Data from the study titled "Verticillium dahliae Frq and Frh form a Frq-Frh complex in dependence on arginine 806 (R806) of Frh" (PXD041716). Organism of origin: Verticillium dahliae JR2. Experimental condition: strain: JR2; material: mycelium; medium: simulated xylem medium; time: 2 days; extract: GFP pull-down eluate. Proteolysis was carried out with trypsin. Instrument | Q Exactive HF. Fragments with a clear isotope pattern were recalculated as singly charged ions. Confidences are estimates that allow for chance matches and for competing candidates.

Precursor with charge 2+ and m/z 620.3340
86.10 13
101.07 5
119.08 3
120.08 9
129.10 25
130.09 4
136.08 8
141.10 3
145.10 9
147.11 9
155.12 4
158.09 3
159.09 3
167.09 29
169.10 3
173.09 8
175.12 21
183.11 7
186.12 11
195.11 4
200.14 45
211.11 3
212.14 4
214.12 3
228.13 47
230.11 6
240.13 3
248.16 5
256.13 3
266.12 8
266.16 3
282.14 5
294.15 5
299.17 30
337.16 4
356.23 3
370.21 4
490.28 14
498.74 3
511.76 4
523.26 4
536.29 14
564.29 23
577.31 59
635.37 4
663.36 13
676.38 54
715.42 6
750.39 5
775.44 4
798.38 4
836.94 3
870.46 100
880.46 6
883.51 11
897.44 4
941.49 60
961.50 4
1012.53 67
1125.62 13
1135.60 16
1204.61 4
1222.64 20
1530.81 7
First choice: NLAAH[Carbamidomethyl]VSPAFR
Match confidence: 90%
Modified residues: carbamidomethylation on H5; Chemical formula: C55H86N18O15; Monoisotopic mass: 1238.6520 Da; Precursor mass error: +1.2 ppm; Explained intensity: 71%; Bond coverage: 8 of 10; Species: Verticillium dahliae; Stretches of unproven order: P8-F10
Assigned peaks: 86.10: imm(L/I), 120.08: imm(F), 141.10: internal-PA-CO, 158.09: y1-NH3, 169.10: internal-PA, 175.12: y1, 200.14: a2, 211.11: b2-NH3, 228.13: b2, 256.13: internal-SPA, 266.12: internal-AH[Carbamidomethyl], 282.14: b3-NH3, 294.15: internal-H[Carbamidomethyl]V, 299.17: b3, 337.16: internal-AAH[Carbamidomethyl], 370.21: b4, 490.28: y4, 536.29: a5, 564.29: b5, 577.31: y5, 635.37: a6, 663.36: b6, 676.38: y6, 750.39: b7, 870.46: y7, 941.49: y8, 1012.53: y9, 1125.62: y10